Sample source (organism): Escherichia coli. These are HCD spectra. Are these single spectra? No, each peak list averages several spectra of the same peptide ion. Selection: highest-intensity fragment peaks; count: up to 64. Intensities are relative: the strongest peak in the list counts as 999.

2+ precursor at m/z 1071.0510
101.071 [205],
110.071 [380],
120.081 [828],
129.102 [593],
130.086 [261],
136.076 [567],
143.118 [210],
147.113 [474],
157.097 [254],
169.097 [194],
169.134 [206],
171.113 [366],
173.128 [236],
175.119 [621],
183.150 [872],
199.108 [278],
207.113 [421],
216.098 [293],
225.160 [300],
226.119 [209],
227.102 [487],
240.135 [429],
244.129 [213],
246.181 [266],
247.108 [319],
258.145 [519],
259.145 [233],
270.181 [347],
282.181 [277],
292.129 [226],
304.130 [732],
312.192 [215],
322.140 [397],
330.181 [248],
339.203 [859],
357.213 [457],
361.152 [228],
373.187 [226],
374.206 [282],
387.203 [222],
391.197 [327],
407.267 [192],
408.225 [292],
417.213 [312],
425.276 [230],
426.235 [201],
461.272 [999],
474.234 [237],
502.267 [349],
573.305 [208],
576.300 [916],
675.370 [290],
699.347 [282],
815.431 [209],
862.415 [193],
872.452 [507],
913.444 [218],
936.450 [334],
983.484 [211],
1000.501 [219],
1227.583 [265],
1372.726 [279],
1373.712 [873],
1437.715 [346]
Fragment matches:
y1 +K: 147.113
y2 +V: 246.181
y4 +SQ: 461.272
y5 +N[Deamidated]: 576.300
y6 +V: 675.370
y9 +GGM[Oxidation]: 936.450
y13: 1437.715
b2 +VG: 157.097
b3 +L: 270.181
b4 +S: 357.213
y1-NH3: 130.086
y8-CH4SO: 815.431
y9-CH4SO: 872.452
y10-CH4SO: 1000.501
y13-CH4SO: 1373.712
b4-H2O: 339.203
b6-H2O: 573.305
a2: 129.102
int GLS-H2O: 240.135
int GLS: 258.145
int GM[Oxidation]V: 304.130
int SFS: 322.140
int GGM[Oxidation]V: 361.152
int PIY: 374.206
int PIYQ: 502.267
Imm-Q: 101.071
Imm-F: 120.081
Imm-Y: 136.076
Candidate sequences: {"VGLSFSLPIYQGGM[Oxidation]VN[Deamidated]SQVK": 0.99}
PTMs: oxidation on M14 and deamidation on N16
Molecular formula: C96H153N23O30S
Backbone bonds with an ion: 10 of 19
Source protein: Outer membrane protein TolC (tolC, P02930)
Location: 306-325